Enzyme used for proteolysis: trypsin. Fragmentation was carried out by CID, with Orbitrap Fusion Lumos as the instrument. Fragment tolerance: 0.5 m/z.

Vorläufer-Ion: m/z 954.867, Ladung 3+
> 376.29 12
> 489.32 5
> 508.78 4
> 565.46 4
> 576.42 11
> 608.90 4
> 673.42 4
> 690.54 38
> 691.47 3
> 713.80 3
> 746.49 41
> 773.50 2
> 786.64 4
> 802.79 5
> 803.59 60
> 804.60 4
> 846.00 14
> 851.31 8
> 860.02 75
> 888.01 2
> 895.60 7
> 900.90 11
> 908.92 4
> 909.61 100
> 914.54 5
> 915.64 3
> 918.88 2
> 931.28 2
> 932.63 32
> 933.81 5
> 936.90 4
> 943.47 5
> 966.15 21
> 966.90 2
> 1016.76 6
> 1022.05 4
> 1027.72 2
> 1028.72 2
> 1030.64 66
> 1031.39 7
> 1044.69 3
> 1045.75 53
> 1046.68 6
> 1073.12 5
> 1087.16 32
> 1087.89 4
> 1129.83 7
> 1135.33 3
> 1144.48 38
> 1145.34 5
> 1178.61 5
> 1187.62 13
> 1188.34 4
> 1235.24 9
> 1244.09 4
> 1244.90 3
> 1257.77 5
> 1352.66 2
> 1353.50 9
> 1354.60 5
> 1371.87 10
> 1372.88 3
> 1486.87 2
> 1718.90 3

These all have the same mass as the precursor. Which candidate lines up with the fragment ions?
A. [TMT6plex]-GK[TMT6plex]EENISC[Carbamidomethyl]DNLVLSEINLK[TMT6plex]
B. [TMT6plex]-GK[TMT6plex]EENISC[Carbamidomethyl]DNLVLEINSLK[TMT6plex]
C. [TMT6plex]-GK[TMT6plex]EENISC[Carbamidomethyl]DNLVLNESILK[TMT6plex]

B; [TMT6plex]-GK[TMT6plex]EENISC[Carbamidomethyl]DNLVLEINSLK[TMT6plex]. Matched b and y ions stand at 23 for A, 26 for B and 23 for C.

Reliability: 99%
What each peak is:
y1 376.29
y2 489.32
b6++ 565.46
y3 576.42
b7++ 608.90
y4-NH3 673.42
y4 690.54
y4 isotope 691.47
b9++ 746.49
b3 773.50
y5-NH3 786.64
y5 803.59
y5 isotope 804.60
b11++ 860.02
b12-H2O++ or b12-NH3++ 900.90
b12++ 909.61
y6 932.63
y6 isotope 933.81
b13++ 966.15
b5 1016.76
y7-H2O 1027.72
y7-NH3 1028.72
b14++ 1030.64
y7 1045.75
y7 isotope 1046.68
b15++ 1087.16
b6 1129.83
b16++ 1144.48
b17++ 1187.62
b18-H2O++ 1235.24
y9 1257.77
y10 1371.87
y10 isotope 1372.88
y11 1486.87
b11 1718.90